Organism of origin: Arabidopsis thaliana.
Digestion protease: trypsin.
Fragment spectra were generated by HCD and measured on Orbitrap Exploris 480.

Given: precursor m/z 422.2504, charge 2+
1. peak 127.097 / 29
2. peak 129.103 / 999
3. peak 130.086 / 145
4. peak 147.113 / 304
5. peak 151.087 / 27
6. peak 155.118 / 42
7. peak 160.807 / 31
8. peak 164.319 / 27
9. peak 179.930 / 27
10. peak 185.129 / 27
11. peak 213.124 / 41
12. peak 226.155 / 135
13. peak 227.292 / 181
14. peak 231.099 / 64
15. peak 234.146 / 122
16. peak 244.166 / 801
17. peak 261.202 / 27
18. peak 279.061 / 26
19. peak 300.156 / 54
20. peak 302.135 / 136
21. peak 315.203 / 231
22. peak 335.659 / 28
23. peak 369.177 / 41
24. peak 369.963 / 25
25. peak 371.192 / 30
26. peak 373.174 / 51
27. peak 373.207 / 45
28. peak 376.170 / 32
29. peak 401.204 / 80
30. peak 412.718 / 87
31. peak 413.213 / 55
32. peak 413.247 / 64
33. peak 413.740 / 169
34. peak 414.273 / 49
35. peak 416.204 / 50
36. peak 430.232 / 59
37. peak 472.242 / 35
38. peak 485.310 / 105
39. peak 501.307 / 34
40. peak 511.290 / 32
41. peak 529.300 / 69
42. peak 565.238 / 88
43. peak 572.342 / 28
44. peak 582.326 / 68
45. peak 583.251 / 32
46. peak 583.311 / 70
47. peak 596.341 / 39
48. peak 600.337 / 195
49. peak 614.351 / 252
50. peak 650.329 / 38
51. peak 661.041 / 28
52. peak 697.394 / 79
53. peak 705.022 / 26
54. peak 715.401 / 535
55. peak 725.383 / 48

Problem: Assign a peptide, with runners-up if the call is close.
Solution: KTEAVAPK [almost certain]

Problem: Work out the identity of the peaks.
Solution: y_1 = 147.11, y_2 = 244.17, y_3 = 315.20, y_4 = 414.27, y_5 = 485.31, y_6 = 614.35, y_7 = 715.40, b_4 = 430.23, b_5 = 529.30, b_6 = 600.34, b_7 = 697.39, y_1-H2O = 129.10, y_1-NH3 = 130.09, y_2-H2O = 226.16, y_6-H2O = 596.34, b_2-NH3 = 213.12, b_5-H2O = 511.29, b_6-H2O = 582.33, b_6-NH3 = 583.31, a_5 = 501.31, a_6 = 572.34, p-H2O²⁺ = 413.25, p-NH3²⁺ = 413.74, int TE = 231.10, int EAV = 300.16, int TEA = 302.14, int EAVA = 371.19, int TEAV = 401.20